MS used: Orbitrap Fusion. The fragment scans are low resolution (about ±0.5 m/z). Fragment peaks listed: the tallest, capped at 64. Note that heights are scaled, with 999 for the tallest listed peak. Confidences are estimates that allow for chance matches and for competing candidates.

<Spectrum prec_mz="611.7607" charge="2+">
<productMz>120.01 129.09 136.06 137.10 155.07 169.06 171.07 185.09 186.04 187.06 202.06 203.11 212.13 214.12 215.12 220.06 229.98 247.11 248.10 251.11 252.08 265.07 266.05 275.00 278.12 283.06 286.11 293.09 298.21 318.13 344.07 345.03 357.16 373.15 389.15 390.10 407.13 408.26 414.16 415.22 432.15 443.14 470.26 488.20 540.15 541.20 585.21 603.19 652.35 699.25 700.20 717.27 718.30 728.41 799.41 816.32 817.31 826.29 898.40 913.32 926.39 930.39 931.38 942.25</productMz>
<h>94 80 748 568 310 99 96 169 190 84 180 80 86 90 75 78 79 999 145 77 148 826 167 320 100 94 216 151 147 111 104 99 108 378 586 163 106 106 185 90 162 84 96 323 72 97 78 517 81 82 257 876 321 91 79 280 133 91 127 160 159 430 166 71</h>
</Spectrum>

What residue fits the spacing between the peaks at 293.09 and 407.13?
The spacing of 114.04 matches asparagine (N), whose residue mass is 114.04.

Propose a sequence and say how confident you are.
EYNVNDDSMK(+8.01), 0.99

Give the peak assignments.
[(136.06, "immonium Y"), (155.07, "y1"), (265.07, "a2"), (275.00, "b2-H2O"), (286.11, "y2"), (293.09, "b2"), (373.15, "y3"), (389.15, "b3-H2O"), (407.13, "b3"), (488.20, "y4"), (585.21, "y5-H2O"), (603.19, "y5"), (699.25, "y6-H2O"), (700.20, "y6-NH3"), (717.27, "y6"), (718.30, "y6 M+1"), (799.41, "y7-NH3"), (816.32, "y7"), (817.31, "y7 M+1"), (913.32, "y8-NH3"), (930.39, "y8"), (931.38, "y8 M+1")]

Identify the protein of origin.
Helicase-like transcription factor (HLTF, Q14527), residues 331 to 340.